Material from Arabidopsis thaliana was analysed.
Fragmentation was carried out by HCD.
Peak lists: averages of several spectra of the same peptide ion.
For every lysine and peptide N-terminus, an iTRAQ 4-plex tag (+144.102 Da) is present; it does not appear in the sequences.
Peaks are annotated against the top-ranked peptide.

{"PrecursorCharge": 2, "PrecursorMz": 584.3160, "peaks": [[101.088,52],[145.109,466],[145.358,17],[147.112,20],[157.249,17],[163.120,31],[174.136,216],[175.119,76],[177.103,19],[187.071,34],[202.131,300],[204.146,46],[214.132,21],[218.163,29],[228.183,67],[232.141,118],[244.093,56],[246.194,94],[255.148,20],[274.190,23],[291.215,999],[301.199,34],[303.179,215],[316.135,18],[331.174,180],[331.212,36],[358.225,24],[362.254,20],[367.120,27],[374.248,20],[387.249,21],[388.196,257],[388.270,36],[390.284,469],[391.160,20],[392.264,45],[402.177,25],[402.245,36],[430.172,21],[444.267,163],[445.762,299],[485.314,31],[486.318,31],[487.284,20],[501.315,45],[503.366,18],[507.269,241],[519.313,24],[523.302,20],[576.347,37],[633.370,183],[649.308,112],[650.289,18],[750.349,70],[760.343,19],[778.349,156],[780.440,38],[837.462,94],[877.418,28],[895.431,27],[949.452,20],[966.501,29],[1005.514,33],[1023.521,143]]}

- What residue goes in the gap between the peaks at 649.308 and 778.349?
  Here the gap is 129.041, a match for glutamate (E) with its residue mass of 129.043.

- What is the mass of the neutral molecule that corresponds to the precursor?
  The calculation (m/z − 1.00728) × 2 returns 1166.617 Da.

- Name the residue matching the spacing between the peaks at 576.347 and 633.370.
  Here the gap is 57.023, a match for glycine (G) with its residue mass of 57.021.

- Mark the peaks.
  145.109 tag ion
174.136 a1
187.071 internal EG
202.131 b1
244.093 internal GGE
274.190 y1-NH3
291.215 y1
303.179 a2
331.174 b2
388.196 b3
390.284 y2
391.160 internal EGFG
501.315 y3-H2O
576.347 y4
633.370 y5
649.308 b6
750.349 a7
760.343 b7-H2O
778.349 b7
780.440 y6
837.462 y7
877.418 b8
966.501 y8

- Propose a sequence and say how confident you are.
  * GEGFGGEVK, 99%

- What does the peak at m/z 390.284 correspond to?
  That peak, m/z 390.284, is y2: the last 2 residues (VK), charge 1+.

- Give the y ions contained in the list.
  y1, y2, y4, y5, y6, y7 and y8.

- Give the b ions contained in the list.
  b1, b2, b3, b6, b7 and b8.